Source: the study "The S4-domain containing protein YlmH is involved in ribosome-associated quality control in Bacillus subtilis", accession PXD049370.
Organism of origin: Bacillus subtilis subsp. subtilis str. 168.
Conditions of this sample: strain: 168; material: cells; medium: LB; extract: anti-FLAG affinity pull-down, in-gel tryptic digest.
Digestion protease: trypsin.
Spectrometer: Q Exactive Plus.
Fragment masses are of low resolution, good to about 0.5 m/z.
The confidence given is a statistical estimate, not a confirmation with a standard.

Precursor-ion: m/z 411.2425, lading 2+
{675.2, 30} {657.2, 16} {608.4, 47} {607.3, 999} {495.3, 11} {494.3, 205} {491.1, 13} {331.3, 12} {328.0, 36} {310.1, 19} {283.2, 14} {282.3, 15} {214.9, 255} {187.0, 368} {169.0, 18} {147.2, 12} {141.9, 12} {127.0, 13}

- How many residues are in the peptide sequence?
  7 residues.

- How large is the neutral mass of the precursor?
  First m/z − 1.00728, then × 2: 820.470 Da.

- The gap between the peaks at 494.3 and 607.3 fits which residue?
  The gap amounts to 113.0; the matching residue is leucine or isoleucine (L/I) at residue mass 113.1.

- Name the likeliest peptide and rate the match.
  1) DVIYAIK (99%)

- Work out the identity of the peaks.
  - a2, 187.0
- b2, 214.9
- b3, 328.0
- y4, 494.3
- y4 isotope, 495.3
- y5, 607.3
- y5 isotope, 608.4
- b6, 675.2

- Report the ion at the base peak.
  The signal at m/z 607.3 is annotated y5: the last 5 residues (IYAIK), charge 1+.

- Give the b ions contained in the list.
  b2, b3 and b6.

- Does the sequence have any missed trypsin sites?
  The peptide contains none.